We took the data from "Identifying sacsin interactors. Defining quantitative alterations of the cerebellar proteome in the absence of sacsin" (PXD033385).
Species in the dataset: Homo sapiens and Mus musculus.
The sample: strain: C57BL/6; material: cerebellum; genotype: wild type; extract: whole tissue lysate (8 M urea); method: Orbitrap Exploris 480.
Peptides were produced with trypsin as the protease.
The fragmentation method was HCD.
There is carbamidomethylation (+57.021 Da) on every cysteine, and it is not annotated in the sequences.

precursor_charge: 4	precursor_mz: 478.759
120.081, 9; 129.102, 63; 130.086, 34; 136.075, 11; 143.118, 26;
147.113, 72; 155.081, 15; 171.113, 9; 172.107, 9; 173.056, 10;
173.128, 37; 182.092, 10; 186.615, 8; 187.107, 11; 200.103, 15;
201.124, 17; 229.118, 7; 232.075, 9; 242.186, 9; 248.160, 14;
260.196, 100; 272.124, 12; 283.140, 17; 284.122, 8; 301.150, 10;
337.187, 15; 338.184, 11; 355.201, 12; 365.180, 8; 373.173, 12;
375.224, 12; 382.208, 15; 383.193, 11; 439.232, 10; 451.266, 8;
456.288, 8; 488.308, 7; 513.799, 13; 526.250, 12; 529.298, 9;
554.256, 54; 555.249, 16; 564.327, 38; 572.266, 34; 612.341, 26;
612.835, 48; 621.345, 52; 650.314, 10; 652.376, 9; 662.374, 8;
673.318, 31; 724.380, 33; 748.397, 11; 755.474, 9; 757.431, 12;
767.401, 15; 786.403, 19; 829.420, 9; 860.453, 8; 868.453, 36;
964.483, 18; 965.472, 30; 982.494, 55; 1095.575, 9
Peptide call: QATVGDVNTDRPGLLDLK
Confidence in the match: 0.99
Formula: C81H138N24O29
Calculated monoisotopic mass: 1911.0062 Da
Share of listed intensity explained: 66%
Backbone bonds with an ion: 12 of 17
Source protein: Acyl-CoA-binding protein (Dbi, P31786)
Protein positions: 34-51
Precursor neutral mass: 1911.007 Da
Order not shown by the fragments: Q1-A2, V4-D6, P12-L14
Ions assigned: 147.113 (y1 +K) | 260.196 (y2 +L) | 375.224 (y3 +D) | 488.308 (y4 +L) | 755.474 (y7 +PGL) | 456.288 (y8++ +R) | 513.799 (y9++ +D) | 564.327 (y10++ +T) | 621.345 (y11++ +N) | 200.103 (b2 +QA) | 301.150 (b3 +T) | 572.266 (b6 +VGD) | 129.102 (y1-H2O) | 130.086 (y1-NH3) | 242.186 (y2-H2O) | 612.341 (y11-H2O++) | 612.835 (y11-NH3++) | 662.374 (y12-NH3++) | 748.397 (y14-NH3++) | 182.092 (b2-H2O) | 283.140 (b3-H2O) | 284.122 (b3-NH3) | 382.208 (b4-H2O) | 383.193 (b4-NH3) | 439.232 (b5-H2O) | 554.256 (b6-H2O) | 172.107 (a2) | 143.118 (GL-CO internal) | 155.081 (PG internal) | 171.113 (GL internal) | 173.056 (GD internal) | 173.128 (TV-CO internal) | 201.124 (TV internal) | 229.118 (LD internal) | 272.124 (VGD internal) | 373.173 (TVGD internal)